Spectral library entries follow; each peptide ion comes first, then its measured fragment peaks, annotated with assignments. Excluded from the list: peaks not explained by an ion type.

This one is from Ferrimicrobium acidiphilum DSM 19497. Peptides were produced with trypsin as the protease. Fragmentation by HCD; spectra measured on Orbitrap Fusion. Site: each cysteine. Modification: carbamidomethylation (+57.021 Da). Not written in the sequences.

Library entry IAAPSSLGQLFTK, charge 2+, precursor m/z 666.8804
```text
(141.102 3) "int. AP-CO"
(147.113 3) "y1"
(157.097 3) "int. PS-CO"
(157.133 15) "a2"
(169.097 3) "int. AP"
(185.092 5) "int. PS"
(185.128 55) "b2"
(248.161 7) "y2"
(254.113 3) "int. PSS-H2O"
(256.166 21) "b3"
(272.125 2) "int. PSS"
(385.209 3) "int. PSSL"
(395.229 6) "y3"
(508.313 5) "y4"
(530.295 6) "y10-H2O 2+"
(530.796 7) "y10-H2O 2+ isotope"
(539.302 100) "y10 2+"
(565.814 3) "y11-H2O 2+"
(566.316 4) "y11-H2O 2+ isotope"
(574.820 36) "y11 2+"
(636.371 3) "y5"
(693.393 30) "y6"
(806.474 12) "y7"
(893.508 22) "y8"
(980.541 29) "y9"
(1059.581 3) "y10-H2O"
(1060.588 3) "y10-H2O isotope"
(1077.593 81) "y10"
(1148.629 20) "y11"
(1149.630 23) "y11 isotope"
(1219.666 10) "y12"
```
Reliability: 0.99